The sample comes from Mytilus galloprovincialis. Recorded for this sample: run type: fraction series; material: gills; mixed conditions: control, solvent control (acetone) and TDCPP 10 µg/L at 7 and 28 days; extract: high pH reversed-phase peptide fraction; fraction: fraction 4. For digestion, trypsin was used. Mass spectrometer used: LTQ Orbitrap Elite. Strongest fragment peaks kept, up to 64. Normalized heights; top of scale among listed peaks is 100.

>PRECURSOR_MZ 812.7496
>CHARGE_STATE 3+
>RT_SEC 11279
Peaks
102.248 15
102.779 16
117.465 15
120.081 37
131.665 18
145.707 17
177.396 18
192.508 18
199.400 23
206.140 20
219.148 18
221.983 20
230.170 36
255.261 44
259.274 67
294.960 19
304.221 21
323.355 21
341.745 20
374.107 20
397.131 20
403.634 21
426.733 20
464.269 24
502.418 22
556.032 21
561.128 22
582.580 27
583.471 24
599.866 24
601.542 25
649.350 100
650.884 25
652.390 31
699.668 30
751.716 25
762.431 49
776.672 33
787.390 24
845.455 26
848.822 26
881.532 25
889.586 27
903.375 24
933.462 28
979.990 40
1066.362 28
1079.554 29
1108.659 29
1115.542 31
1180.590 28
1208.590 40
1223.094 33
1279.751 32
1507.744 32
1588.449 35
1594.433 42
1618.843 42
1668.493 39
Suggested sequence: [TMT6plex]-SFANITTDEISFNDFEK[TMT6plex]
Chance of being right: 99%
Could also be: none close
Elemental formula: C104[13C]8H168N22[15N]2O36; Mass error: +0.3 ppm; Bond coverage: 8 of 16; Measured neutral mass: 2435.227 Da
Peak identities: 652.390 -> y3; 1115.542 -> y7; 787.390 -> y11++; 464.269 -> b2; 649.350 -> b4; 762.431 -> b5; 1079.554 -> b8; 1208.590 -> b9; 120.081 -> F immonium; 230.170 -> intact tag